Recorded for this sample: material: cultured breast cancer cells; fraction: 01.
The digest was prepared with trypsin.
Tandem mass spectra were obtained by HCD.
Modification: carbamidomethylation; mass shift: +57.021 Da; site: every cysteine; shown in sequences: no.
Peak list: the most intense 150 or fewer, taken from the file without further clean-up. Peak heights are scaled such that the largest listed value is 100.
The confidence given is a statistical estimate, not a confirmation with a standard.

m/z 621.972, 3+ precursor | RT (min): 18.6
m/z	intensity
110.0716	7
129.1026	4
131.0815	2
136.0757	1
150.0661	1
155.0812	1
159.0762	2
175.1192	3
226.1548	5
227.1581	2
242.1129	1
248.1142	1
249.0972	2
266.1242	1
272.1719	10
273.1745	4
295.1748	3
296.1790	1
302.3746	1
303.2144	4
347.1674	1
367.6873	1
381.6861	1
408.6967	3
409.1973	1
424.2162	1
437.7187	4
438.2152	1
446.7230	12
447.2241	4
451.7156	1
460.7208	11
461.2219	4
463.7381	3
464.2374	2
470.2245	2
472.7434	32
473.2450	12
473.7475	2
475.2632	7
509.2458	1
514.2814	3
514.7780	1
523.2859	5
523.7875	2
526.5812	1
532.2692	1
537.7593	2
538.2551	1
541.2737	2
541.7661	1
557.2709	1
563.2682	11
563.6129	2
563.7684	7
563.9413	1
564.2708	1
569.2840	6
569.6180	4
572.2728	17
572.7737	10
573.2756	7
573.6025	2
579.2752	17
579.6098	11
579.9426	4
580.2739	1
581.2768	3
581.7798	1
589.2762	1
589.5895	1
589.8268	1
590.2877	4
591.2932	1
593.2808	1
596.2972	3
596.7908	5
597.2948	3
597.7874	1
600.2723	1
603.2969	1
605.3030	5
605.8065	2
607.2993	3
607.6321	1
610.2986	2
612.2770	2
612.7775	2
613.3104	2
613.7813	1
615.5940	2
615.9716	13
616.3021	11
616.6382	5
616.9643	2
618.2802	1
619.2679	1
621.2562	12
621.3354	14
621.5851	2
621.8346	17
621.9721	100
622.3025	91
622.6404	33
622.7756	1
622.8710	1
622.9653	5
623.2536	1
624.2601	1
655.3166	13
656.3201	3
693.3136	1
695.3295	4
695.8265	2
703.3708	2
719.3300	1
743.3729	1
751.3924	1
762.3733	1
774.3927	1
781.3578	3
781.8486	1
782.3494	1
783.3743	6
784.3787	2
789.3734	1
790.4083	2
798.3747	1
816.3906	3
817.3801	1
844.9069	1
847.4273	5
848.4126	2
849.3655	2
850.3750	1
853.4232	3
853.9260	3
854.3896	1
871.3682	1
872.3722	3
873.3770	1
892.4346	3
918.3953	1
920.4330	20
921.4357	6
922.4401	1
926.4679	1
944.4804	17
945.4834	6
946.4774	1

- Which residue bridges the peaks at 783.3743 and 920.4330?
  With a residue mass of 137.0589, histidine (H) matches the gap of 137.0587.

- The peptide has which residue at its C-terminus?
  K (lysine).

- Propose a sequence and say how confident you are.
  GTPARGDQHPGSIDGDRK (0.99)

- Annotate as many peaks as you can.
  110.0716 = immonium H; 129.1026 = y_1-H2O; 131.0815 = a_2; 155.0812 = internal-PG; 159.0762 = b_2; 242.1129 = internal-PGS; 266.1242 = internal-QH; 303.2144 = y_2; 424.2162 = y_8²⁺; 451.7156 = b_9-H2O²⁺; 460.7208 = b_9²⁺; 461.2219 = b_9²⁺ 13C; 463.7381 = y_9-H2O²⁺; 464.2374 = y_9-H2O²⁺ 13C; 470.2245 = internal-PGSID; 472.7434 = y_9²⁺; 473.2450 = y_9²⁺ 13C; 473.7475 = y_9²⁺ 13C2; 475.2632 = y_4; 509.2458 = b_10²⁺; 532.2692 = y_10-H2O²⁺; 537.7593 = b_11²⁺; 541.2737 = y_10²⁺; 569.2840 = y_16³⁺; 569.6180 = y_16³⁺ 13C; 581.2768 = b_12²⁺; 581.7798 = b_12²⁺ 13C; 590.2877 = y_5; 591.2932 = y_5 13C; 596.2972 = y_11-H2O²⁺; 596.7908 = y_11-NH3²⁺; 597.2948 = y_11-NH3²⁺ 13C; 605.3030 = y_11²⁺; 605.8065 = y_11²⁺ 13C; 615.9716 = precursor-H2O³⁺; 616.3021 = precursor-H2O³⁺ 13C; 616.6382 = precursor-H2O³⁺ 13C2; 621.9721 = precursor³⁺; 622.3025 = precursor³⁺ 13C; 622.6404 = precursor³⁺ 13C2; 655.3166 = b_7; 656.3201 = b_7 13C; 695.3295 = b_14²⁺; 695.8265 = b_14²⁺ 13C; 703.3708 = y_6; 781.3578 = b_16²⁺; 783.3743 = b_8; 784.3787 = b_8 13C; 790.4083 = y_7; 844.9069 = y_16-NH3²⁺; 847.4273 = y_8; 853.4232 = y_16²⁺; 853.9260 = y_16²⁺ 13C; 892.4346 = a_9; 920.4330 = b_9; 921.4357 = b_9 13C; 922.4401 = b_9 13C2; 926.4679 = y_9-H2O; 944.4804 = y_9; 945.4834 = y_9 13C